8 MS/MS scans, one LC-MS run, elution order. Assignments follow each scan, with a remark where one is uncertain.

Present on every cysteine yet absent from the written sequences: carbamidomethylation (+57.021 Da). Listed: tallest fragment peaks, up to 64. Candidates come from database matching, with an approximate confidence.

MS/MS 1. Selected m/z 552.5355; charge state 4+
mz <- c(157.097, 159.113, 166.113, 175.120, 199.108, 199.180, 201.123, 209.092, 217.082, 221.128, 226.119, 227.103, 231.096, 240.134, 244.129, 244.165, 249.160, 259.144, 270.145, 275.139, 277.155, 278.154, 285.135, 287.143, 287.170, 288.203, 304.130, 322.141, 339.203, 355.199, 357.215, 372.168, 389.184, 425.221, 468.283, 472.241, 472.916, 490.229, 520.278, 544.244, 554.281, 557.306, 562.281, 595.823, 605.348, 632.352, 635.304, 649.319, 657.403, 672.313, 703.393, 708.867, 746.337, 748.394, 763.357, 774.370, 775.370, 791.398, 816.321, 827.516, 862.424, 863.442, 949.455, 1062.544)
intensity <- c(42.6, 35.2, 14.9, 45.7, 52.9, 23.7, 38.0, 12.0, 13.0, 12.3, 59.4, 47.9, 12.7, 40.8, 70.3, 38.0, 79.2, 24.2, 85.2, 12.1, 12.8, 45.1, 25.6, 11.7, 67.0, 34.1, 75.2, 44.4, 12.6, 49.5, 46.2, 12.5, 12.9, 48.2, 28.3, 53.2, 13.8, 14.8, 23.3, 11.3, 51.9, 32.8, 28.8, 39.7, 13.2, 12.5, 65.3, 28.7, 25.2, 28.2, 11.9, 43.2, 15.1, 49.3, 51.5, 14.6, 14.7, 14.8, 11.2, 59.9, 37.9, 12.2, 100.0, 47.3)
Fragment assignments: 278.154 is y(2), 425.221 is y(3), 562.281 is y(4), 649.319 is y(5), 763.357 is y(6), 862.424 is y(7), 949.455 is y(8), 1062.544 is y(9), 595.823 is y(10)++, 708.867 is y(12)++, 472.916 is y(12)+++, 157.097 is b(1), 791.398 is b(6), 520.278 is b(13)+++, 746.337 is y(6)-NH3, 774.370 is b(6)-NH3, 355.199 is internal PEK, 357.215 is internal DKI, 372.168 is internal SHF, 468.283 is internal PEKL, 472.241 is internal DKID, 775.370 is b(6)-NH3 isotope
Call: (carb)-LYDKIDPEKLSVNSHFMK
Assignment confidence: 0.99
Molecular formula: C99H155N25O30S
Calculated mass: 2206.1092 Da
Mass error: +1.7 ppm

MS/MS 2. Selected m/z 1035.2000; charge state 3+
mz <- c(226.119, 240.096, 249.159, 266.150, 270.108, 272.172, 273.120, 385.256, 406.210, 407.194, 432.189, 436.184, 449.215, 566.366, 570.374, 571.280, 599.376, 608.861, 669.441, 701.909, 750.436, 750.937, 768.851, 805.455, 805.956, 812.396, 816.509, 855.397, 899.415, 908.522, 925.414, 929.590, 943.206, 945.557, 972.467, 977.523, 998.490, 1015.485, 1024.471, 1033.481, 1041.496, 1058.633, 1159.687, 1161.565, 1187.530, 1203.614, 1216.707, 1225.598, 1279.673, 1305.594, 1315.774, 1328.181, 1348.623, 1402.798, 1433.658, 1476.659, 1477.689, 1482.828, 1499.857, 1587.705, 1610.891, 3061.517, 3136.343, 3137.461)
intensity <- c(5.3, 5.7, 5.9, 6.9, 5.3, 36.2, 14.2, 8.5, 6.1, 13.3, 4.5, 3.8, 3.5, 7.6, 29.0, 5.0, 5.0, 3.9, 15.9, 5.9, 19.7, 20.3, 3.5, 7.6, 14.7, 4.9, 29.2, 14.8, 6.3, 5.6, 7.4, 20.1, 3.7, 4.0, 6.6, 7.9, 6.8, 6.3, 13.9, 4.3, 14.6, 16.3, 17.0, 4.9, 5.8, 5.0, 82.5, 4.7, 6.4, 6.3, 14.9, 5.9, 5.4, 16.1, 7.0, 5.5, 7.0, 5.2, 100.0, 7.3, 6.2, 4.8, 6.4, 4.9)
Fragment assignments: 272.172 is y(2), 385.256 is y(3), 570.374 is y(5), 669.441 is y(6), 816.509 is y(7), 929.590 is y(8), 1058.633 is y(9), 1159.687 is y(10), 1216.707 is y(11), 608.861 is y(11)++, 1315.774 is y(12), 1402.798 is y(13), 701.909 is y(13)++, 1499.857 is y(14), 750.436 is y(14)++, 1279.673 is y(24)++, 1328.181 is y(25)++, 449.215 is b(4), 855.397 is b(8), 1041.496 is b(10), 1348.623 is b(13), 1476.659 is b(14), 1482.828 is y(14)-NH3, 1610.891 is y(15)-NH3, 805.455 is y(15)-H2O++, 805.956 is y(15)-NH3++, 432.189 is b(4)-NH3, 925.414 is b(9)-NH3, 1024.471 is b(10)-NH3, 1187.530 is b(11)-NH3, 1587.705 is b(15)-NH3, 226.119 is internal QP, 273.120 is internal SGQ, 407.194 is internal PPPD, 436.184 is internal YSGQ, 750.937 is y(14)++ isotope
Call: (carb)-KYGGPPPDSVYSGQQPSVGTEIFVGKIPR
Assignment confidence: 0.99
Molecular formula: C140H215N37O43
Calculated mass: 3102.5774 Da
Mass error: +0.2 ppm

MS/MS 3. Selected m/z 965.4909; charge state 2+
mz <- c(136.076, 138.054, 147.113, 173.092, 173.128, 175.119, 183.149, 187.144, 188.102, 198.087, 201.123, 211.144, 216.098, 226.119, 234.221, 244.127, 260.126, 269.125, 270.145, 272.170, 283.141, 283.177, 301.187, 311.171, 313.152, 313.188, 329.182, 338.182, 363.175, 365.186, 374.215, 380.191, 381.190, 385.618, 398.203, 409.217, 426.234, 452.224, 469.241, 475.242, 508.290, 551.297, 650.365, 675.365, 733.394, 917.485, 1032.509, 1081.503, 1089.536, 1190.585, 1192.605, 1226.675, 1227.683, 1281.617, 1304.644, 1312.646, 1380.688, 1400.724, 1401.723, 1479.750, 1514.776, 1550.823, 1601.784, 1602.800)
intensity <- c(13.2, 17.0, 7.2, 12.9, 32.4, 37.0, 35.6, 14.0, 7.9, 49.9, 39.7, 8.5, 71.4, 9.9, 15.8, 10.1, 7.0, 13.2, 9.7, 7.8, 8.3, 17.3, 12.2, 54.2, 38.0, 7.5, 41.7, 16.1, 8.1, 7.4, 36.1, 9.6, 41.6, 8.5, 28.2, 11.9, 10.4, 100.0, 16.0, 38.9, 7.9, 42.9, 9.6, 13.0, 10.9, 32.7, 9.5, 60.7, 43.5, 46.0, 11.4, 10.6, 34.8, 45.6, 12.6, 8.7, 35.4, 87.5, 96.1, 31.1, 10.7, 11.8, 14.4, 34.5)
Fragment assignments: 175.119 is y(1), 338.182 is y(2), 475.242 is y(3), 675.365 is y(5), 917.485 is y(7), 1032.509 is y(8), 1089.536 is y(9), 1190.585 is y(10), 1400.724 is y(12), 1514.776 is y(13), 1601.784 is y(14), 216.098 is b(2), 329.182 is b(3), 198.087 is b(2)-H2O, 311.171 is b(3)-H2O, 398.203 is b(4)-H2O, 188.102 is a(2), 301.187 is a(3), 426.234 is internal NPIT, 136.076 is Y immonium, 1401.723 is y(12) isotope
Call: (carb)-ATISNPITGDLETVHYR
Assignment confidence: 0.99
Molecular formula: C83H132N24O29
Calculated mass: 1928.9592 Da
Mass error: +4.2 ppm

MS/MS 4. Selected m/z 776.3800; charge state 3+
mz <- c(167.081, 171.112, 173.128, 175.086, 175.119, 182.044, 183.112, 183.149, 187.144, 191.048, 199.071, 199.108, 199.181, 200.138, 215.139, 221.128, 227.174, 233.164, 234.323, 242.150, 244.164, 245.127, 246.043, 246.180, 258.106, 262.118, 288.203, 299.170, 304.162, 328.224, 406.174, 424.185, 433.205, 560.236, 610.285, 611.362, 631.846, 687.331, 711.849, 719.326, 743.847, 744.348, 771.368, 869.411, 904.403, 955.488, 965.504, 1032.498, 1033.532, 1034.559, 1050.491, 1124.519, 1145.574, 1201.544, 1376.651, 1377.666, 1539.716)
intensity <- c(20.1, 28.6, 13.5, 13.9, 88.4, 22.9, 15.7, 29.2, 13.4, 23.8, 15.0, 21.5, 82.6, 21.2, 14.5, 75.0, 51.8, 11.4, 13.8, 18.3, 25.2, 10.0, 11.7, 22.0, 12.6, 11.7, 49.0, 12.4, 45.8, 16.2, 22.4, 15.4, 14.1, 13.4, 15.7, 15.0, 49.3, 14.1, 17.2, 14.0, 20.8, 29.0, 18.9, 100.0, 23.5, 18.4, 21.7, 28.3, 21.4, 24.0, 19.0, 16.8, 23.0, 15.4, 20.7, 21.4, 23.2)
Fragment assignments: 175.119 is y(1), 304.162 is y(2), 433.205 is y(3), 904.403 is y(7), 1032.498 is y(8), 1145.574 is y(9), 1376.651 is y(11), 1539.716 is y(12), 869.411 is y(14)++, 227.174 is b(2), 328.224 is b(3), 199.181 is a(2), 1377.666 is y(11) isotope
Call: LLTFN(deam)PTYCALKELNDEER
Assignment confidence: 0.70
Other candidates: LLTFNPTYCALKELNDEER as its M+1 isotope, 0.30
The 1 Da shift has two readings: isotope or deamidation.

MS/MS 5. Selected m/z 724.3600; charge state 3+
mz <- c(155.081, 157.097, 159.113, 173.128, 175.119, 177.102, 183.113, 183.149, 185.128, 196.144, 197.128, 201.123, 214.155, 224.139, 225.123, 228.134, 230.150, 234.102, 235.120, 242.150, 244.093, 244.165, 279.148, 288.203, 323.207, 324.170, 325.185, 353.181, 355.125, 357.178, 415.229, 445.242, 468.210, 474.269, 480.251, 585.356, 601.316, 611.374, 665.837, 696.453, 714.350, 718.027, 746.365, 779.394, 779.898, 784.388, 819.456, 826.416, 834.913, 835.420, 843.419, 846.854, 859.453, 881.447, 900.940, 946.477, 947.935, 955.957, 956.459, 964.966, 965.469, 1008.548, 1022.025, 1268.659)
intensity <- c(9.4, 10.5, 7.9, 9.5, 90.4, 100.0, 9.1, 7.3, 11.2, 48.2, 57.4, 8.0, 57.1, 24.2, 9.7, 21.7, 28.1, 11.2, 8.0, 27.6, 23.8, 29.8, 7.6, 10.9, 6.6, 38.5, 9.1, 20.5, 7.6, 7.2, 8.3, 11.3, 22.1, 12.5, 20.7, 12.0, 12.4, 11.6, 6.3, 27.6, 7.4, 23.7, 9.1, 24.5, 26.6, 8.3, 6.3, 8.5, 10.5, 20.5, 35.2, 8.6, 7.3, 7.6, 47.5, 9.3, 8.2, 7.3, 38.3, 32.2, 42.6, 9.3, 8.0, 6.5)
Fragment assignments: 175.119 is y(1), 474.269 is y(4), 480.251 is y(8)++, 601.316 is y(10)++, 665.837 is y(11)++, 779.394 is y(13)++, 843.419 is y(14)++, 900.940 is y(15)++, 964.966 is y(16)++, 242.150 is b(2), 784.388 is b(13)++, 714.350 is y(12)-NH3++, 834.913 is y(14)-NH3++, 955.957 is y(16)-H2O++, 956.459 is y(16)-NH3++, 224.139 is b(2)-H2O, 225.123 is b(2)-NH3, 353.181 is b(3)-NH3, 468.210 is b(4)-NH3, 214.155 is a(2), 718.027 is parent-H2O+++, 185.128 is internal AL, 228.134 is internal LN, 244.093 is internal QD, 357.178 is internal IQD, 779.898 is y(13)++ isotope, 835.420 is y(14)-NH3++ isotope, 965.469 is y(16)++ isotope
Call: QIQDQLNELEERAEALDR as its M+1 isotope
Assignment confidence: 0.70
Other candidates: QIQ(deam)DQLNELEERAEALDR, 0.20

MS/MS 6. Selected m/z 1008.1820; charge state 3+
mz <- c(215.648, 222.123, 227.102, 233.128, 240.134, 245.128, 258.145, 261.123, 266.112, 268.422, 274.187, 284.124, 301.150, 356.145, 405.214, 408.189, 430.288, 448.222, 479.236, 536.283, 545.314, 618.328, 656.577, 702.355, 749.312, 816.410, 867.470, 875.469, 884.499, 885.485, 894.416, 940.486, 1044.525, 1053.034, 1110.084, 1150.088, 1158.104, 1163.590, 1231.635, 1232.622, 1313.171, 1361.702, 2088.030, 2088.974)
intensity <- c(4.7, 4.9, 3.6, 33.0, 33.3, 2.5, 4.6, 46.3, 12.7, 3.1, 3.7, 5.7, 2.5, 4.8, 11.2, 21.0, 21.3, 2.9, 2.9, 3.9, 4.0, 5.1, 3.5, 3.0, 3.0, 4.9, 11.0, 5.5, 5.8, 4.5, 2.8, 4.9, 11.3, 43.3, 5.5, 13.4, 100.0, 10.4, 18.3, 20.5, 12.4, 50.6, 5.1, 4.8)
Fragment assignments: 274.187 is y(2), 430.288 is y(3), 215.648 is y(3)++, 545.314 is y(4), 884.499 is y(7), 875.469 is y(14)++, 1053.034 is y(17)++, 1158.104 is y(19)++, 1231.635 is y(20)++, 1313.171 is y(21)++, 1361.702 is y(22)++, 301.150 is b(2), 867.470 is y(7)-NH3, 2088.030 is y(17)-NH3, 1044.525 is y(17)-NH3++, 284.124 is b(2)-NH3, 227.102 is internal PE, 233.128 is internal PY-CO, 245.128 is internal FP, 261.123 is internal PY, 356.145 is internal PEE, 408.189 is internal PYF, 536.283 is internal KPYF, 618.328 is internal PYFPI
Call: (carb)-EKPYFPIPEEYTFIQNVPLEDRVR
Assignment confidence: 0.90
Molecular formula: C140H208N34O41
Calculated mass: 3021.5236 Da
Mass error: +0.2 ppm

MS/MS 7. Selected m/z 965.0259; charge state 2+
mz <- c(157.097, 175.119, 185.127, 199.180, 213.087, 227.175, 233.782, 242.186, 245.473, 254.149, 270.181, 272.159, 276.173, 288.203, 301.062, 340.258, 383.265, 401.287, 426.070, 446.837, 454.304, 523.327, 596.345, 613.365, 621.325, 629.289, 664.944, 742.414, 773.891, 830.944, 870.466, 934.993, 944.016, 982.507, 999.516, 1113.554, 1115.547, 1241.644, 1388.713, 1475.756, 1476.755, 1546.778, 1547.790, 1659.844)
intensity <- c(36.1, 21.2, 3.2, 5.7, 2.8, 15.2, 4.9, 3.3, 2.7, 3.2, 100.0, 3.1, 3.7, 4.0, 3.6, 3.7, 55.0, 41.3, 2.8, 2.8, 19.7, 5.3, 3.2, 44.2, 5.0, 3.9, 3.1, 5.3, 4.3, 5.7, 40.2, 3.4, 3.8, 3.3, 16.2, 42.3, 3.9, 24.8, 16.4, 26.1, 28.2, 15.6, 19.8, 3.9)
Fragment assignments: 175.119 is y(1), 288.203 is y(2), 401.287 is y(3), 613.365 is y(5), 742.414 is y(6), 870.466 is y(8), 999.516 is y(9), 1113.554 is y(10), 1241.644 is y(11), 621.325 is y(11)++, 1388.713 is y(12), 1475.756 is y(13), 1546.778 is y(14), 773.891 is y(14)++, 1659.844 is y(15), 157.097 is b(1), 270.181 is b(2), 383.265 is b(3), 454.304 is b(4), 596.345 is y(5)-NH3, 523.327 is b(5)-H2O, 242.186 is a(2), 185.127 is internal LA, 199.180 is internal LL-CO, 213.087 is internal PD, 227.175 is internal LL, 254.149 is internal LAS-H2O, 272.159 is internal LAS, 276.173 is internal FK, 1476.755 is y(13) isotope, 1547.790 is y(14) isotope
Call: (carb)-LLLASFKNEGAEPDLIR
Assignment confidence: 0.99
Molecular formula: C86H141N23O27
Calculated mass: 1928.0367 Da
Mass error: +0.3 ppm

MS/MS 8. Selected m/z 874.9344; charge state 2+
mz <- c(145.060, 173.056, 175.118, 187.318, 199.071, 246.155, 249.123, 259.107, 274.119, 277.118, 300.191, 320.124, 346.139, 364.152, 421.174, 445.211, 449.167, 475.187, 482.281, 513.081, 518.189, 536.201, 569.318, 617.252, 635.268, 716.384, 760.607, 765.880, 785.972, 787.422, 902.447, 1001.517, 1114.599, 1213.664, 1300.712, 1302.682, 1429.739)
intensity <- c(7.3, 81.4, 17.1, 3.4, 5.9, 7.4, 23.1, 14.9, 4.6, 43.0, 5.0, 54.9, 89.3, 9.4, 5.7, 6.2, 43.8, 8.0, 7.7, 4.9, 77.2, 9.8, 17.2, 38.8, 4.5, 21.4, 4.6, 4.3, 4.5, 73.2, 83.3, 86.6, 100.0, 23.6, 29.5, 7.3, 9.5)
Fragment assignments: 175.118 is y(1), 246.155 is y(2), 482.281 is y(4), 569.318 is y(5), 716.384 is y(6), 787.422 is y(7), 902.447 is y(8), 1001.517 is y(9), 1114.599 is y(10), 1213.664 is y(11), 1300.712 is y(12), 1429.739 is y(13), 173.056 is b(1), 320.124 is b(2), 449.167 is b(3), 536.201 is b(4), 635.268 is b(5), 518.189 is b(4)-H2O, 617.252 is b(5)-H2O, 145.060 is a(1), 421.174 is a(3), 249.123 is internal FE-CO, 259.107 is internal FE-H2O, 277.118 is internal FE, 300.191 is internal SVL, 346.139 is internal FES-H2O, 364.152 is internal FES
Call: (carb)-EFESVLVDAFSHVAR
Assignment confidence: 0.99
Molecular formula: C78H117N21O25
Calculated mass: 1747.8529 Da
Mass error: +0.7 ppm

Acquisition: Origin (species): Homo sapiens. Conditions of this sample: material: lung tissue; clinical group: lung squamous cell carcinoma tumor; method: label-free LC-MS/MS, Q Exactive, basic reversed-phase fractionation; fraction: bRPLC fraction 06. The proteins were cleaved with trypsin. The spectra were recorded with HCD fragmentation.